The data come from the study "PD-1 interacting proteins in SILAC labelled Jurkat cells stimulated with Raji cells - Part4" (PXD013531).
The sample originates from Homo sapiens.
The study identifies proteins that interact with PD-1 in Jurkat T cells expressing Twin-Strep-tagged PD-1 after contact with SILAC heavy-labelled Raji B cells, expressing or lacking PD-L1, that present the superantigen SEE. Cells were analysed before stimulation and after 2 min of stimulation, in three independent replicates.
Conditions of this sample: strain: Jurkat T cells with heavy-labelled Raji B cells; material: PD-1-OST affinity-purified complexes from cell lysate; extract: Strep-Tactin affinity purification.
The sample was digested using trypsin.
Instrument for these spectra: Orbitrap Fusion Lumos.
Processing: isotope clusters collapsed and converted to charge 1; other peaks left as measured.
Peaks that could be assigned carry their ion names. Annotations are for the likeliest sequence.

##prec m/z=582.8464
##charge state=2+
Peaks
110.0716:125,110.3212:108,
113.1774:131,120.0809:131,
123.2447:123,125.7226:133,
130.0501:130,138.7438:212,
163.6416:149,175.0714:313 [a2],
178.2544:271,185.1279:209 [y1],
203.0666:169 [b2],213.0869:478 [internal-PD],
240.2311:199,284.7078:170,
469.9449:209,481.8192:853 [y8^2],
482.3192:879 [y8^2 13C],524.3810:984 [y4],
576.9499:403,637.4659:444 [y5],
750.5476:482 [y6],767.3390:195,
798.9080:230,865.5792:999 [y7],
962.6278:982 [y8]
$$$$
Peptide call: DSPDLLLLLR[Label:13C(6)15N(4)] (confidence 99%)
Molecular formula: C46[13C]6H91N9[15N]4O16 | Calculated monoisotopic mass: 1163.6789 Da | Intensity explained: 70% | Cleavages seen: 6 of 9 | Organism: Homo sapiens